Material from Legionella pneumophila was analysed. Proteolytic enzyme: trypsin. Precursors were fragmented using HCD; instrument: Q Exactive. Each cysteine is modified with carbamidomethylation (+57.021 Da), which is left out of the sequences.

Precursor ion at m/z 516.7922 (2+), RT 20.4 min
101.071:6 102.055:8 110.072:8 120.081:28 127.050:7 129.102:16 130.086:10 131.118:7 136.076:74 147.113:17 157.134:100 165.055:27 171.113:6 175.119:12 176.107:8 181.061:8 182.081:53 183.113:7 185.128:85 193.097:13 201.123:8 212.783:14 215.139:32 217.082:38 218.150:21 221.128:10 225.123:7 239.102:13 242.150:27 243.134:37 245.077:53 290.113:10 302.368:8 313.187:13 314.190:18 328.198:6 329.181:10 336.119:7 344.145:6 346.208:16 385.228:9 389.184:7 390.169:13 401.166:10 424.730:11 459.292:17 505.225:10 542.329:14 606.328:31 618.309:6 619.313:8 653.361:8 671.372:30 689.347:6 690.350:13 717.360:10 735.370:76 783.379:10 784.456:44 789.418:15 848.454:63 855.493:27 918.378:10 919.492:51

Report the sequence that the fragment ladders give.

With a charge of 2+, the precursor at m/z 516.7922 amounts to 1031.570 Da as a neutral molecule.

y series, C-terminal end first, starting from the mass of water plus a proton (19.018):
y1 147.113: +128.095 = K
y2 218.150: +71.037 = A
y3 346.208: +128.058 = Q
y4 459.292: +113.084 = L/I
y5 606.328: +147.036 = M(+15.99)
y6 735.370: +129.042 = E
y7 848.454: +113.084 = L/I
y8 919.492: +71.038 = A
What remains between the final y ion and the whole peptide (MH+)? 113.09 = L/I

So the match is IAIEM[Oxidation]IQAK, and its mass works out to 1031.569 Da. These steps cannot tell L from I.

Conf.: 0.99
What each peak is:
ion	m/z
immonium Q	101.071
immonium E	102.055
y1-H2O	129.102
y1-NH3	130.086
y1	147.113
a2	157.134
b2	185.128
y2-NH3	201.123
y2	218.150
IQA internal	313.187
y3-H2O	328.198
y3-NH3	329.181
y3	346.208
M[Oxidation]IQ internal	389.184
IEM[Oxidation] internal	390.169
y7++	424.730
y4	459.292
y5-CH4SO	542.329
y5	606.328
y6-CH4SO	671.372
y6-H2O	717.360
y6	735.370
y7-CH4SO	784.456
y7	848.454
y8-CH4SO	855.493
y8	919.492